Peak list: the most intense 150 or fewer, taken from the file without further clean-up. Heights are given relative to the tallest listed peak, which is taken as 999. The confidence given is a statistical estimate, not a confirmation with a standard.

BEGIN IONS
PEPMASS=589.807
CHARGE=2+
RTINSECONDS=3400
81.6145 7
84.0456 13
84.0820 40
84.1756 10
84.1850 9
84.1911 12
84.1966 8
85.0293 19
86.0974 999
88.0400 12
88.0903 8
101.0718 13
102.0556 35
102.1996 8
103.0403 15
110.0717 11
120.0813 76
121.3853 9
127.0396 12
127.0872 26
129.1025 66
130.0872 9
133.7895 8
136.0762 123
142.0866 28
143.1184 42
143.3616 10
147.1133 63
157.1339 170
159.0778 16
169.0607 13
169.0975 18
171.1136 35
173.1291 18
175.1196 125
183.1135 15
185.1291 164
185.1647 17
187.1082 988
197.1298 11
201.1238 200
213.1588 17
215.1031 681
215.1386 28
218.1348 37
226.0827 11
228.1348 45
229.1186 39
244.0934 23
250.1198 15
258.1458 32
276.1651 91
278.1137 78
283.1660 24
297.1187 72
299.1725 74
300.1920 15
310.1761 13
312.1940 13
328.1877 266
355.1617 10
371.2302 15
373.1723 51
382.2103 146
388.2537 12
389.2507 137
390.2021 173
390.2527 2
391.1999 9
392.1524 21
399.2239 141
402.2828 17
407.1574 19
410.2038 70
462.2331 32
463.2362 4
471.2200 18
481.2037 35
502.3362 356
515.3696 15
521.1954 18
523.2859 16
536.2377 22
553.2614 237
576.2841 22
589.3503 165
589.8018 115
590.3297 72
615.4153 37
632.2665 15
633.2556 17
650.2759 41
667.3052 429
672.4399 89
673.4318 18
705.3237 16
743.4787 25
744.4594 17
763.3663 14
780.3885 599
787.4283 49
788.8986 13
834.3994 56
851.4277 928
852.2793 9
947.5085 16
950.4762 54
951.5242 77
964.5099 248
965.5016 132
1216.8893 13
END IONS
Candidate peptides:
#1 DVIAINYNEK (99%)
Monoisotopic mass: 1177.5979 Da
Explained intensity: 71%
Bond coverage: 7 of 9
Source protein: Ubiquitin recognition factor in ER-associated degradation protein 1 (UFD1, Q92890)
Measured neutral mass: 1177.599 Da
Peak labels:
86.10  L/I immonium
187.11  a2
851.43  y7
215.10  b2
780.39  y6
667.31  y5
328.19  b3
964.51  y8
553.26  y4
390.20  y3
157.13  IA-CO internal
185.13  IA internal
399.22  b4
136.08  Y immonium
278.11  NY internal
299.17  AIN internal
129.10  y1-H2O
147.11  y1
834.40  y7-NH3
373.17  y3-NH3
228.13  IN internal
650.28  y5-NH3
84.08  K-NH3 immonium
102.06  E immonium
462.23  AINY internal
258.15  y2-H2O
244.09  NE internal
536.24  y4-NH3
407.16  YNE internal
213.16  VI internal
185.16  VI-CO internal
523.29  y9-H2O 2+
250.12  NY-CO internal
371.23  a4
300.19  a3
763.37  y6-NH3
310.18  b3-H2O
84.05  E-H2O immonium
88.04  a1
226.08  NE-H2O internal
130.09  y1-NH3
391.20  INY internal
463.24  AINY internal isotope

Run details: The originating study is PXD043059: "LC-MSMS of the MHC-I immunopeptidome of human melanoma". In terms of species, the sample is from Homo sapiens. Sample conditions: extract: MHC class I immunoprecipitated peptides. Was there a digestion step? No, the peptides were measured without protease treatment. Recorded on orbitrap.